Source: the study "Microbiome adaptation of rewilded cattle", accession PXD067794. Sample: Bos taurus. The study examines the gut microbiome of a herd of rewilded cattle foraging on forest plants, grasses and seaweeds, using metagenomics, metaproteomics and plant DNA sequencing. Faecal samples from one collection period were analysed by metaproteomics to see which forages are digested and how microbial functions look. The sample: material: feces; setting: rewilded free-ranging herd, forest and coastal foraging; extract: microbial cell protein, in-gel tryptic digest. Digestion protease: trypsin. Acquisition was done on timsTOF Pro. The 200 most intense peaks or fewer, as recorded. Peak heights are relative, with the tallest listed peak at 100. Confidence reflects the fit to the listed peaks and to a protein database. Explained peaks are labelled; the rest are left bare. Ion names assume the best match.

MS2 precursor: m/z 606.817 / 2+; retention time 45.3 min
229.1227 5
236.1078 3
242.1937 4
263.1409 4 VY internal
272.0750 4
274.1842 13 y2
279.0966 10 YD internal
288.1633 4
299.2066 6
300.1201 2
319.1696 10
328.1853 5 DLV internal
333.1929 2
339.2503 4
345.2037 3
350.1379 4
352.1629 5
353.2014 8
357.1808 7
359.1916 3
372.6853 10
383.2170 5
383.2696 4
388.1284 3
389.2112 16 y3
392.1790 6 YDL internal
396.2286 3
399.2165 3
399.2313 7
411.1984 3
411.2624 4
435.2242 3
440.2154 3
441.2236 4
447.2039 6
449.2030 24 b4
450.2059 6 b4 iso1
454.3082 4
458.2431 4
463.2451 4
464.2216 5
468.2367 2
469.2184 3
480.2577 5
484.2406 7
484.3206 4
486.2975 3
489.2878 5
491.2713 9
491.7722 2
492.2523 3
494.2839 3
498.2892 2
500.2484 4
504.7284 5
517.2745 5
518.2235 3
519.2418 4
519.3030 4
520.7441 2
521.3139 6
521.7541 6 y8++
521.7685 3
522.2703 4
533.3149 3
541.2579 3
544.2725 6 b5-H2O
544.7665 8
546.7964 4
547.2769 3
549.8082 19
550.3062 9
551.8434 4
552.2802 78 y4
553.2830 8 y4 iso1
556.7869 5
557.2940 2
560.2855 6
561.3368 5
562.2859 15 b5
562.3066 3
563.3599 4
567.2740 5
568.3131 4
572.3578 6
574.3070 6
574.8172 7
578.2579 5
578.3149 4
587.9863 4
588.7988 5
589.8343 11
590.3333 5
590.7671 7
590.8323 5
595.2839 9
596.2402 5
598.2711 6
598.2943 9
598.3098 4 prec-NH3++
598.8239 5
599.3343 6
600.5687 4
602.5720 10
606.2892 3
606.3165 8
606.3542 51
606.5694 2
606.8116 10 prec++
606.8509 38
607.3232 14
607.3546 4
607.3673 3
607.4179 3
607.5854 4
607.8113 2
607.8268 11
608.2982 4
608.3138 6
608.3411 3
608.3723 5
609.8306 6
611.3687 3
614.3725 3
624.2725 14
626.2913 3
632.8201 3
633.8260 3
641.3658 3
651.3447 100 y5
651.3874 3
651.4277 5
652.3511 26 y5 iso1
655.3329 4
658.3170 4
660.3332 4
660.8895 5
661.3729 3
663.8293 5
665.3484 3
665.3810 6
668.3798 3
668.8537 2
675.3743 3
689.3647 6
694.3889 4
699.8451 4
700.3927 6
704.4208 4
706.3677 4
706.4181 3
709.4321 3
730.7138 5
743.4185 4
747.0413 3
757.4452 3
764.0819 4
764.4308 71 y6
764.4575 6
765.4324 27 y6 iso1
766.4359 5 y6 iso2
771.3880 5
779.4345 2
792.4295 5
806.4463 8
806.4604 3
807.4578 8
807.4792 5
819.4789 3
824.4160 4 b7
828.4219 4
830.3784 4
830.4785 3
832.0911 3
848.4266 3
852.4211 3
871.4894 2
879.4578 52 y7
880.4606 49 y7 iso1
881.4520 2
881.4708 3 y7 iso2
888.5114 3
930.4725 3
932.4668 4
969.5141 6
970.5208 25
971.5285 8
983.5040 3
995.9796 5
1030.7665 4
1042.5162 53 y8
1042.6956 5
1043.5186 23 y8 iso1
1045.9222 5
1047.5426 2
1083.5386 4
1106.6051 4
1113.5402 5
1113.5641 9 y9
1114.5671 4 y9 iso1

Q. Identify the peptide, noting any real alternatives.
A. VAYDLVYN(+0.98)VR (99%)

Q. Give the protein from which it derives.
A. Fc gamma binding protein (FCGBP, A0AAA9SGY6), residues 1365 to 1374.

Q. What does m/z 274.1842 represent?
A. The identity of the m/z 274.1842 peak is y2: the last 2 residues (VR), charge 1+.

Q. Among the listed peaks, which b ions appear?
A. b4, b5 and b7.

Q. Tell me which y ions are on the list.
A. y2, y3, y4, y5, y6, y7, y8 and y9.